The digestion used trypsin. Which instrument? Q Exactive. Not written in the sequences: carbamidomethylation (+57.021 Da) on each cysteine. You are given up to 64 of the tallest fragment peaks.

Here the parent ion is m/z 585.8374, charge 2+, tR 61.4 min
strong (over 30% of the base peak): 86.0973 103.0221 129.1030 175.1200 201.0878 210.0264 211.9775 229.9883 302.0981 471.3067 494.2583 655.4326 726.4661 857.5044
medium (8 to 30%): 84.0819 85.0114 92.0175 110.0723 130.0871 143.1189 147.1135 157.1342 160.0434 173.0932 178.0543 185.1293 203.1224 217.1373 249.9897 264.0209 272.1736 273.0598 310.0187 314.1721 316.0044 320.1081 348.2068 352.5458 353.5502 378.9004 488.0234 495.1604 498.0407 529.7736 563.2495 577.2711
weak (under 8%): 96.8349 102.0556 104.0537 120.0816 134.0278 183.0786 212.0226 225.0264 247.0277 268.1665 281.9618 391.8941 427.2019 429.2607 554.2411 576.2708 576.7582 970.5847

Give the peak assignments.
175.1200 y1 +R; 471.3067 y4 +PAK; 655.4326 y6 +AI; 726.4661 y7 +A; 857.5044 y8 +M; 429.2607 y8^2+; 970.5847 y9 +I; 201.0878 b2 +EA; 314.1721 b3 +I; 183.0786 b2-H2O; 427.2019 b4-H2O; 102.0556 a1; 173.0932 a2; 84.0819 immonium K-NH3; 86.0973 immonium L/I; 104.0537 immonium M

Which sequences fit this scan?
EAIMAAIPAKR 99%

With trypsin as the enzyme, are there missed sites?
1 missed: after K10.

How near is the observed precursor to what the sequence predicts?
The calculated m/z equals 585.8368; accordingly, the error equals +1.0 ppm.